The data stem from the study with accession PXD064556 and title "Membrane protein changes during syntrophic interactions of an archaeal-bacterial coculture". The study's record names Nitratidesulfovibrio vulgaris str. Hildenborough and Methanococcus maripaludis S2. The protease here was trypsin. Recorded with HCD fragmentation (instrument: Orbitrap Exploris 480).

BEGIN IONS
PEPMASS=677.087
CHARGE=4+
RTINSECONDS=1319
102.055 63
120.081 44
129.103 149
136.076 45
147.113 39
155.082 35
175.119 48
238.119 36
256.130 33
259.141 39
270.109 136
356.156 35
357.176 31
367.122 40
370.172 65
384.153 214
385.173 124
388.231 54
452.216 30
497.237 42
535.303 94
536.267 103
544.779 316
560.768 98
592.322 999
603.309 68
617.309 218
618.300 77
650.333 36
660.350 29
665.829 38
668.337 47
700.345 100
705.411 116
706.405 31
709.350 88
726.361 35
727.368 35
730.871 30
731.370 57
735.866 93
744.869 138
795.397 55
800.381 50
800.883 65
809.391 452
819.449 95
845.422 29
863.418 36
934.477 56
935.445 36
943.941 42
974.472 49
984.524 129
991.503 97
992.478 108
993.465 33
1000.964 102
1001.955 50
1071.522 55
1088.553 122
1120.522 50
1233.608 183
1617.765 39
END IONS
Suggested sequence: KTVEMHHEQLPSAEPGDNIGFNVR
Reliability: 99%
Mods: none
Formula: C116H181N35O38S
Theoretical neutral mass: 2704.3027 Da
Protein: Elongation factor 1-alpha (tuf, Q6LXI1)
Residues: 273-296
Peptide ends: one end was not made by the enzyme
Order not shown by the fragments: K1-H6, E8-Q9, N22-V23
Fragment assignments: 102.055 is Imm-E | 120.081 is Imm-F | 155.082 is internal PG | 175.119 is y1 | 238.119 is internal PSA-H2O | 256.130 is internal PSA | 270.109 is internal PGD | 384.153 is internal PGDN | 385.173 is internal PSAE | 388.231 is y3 | 497.237 is internal PGDNI | 535.303 is y4 | 536.267 is y10-NH3++ | 544.779 is y10++ | 560.768 is b9++ | 592.322 is y5 | 617.309 is b10++ | 665.829 is b11++ | 700.345 is b12-H2O++ | 705.411 is y6 | 709.350 is b12++ | 726.361 is b6 | 735.866 is b13-H2O++ | 744.869 is b13++ | 800.381 is b14-H2O++ | 800.883 is b14-NH3++ | 809.391 is b14++ | 819.449 is y7 | 863.418 is b7 | 934.477 is y8 | 943.941 is b17++ | 974.472 is y9-NH3 | 991.503 is y9 | 1000.964 is b18++ | 1071.522 is y10-NH3 | 1088.553 is y10 | 1120.522 is b9 | 1233.608 is b10 | 1617.765 is b14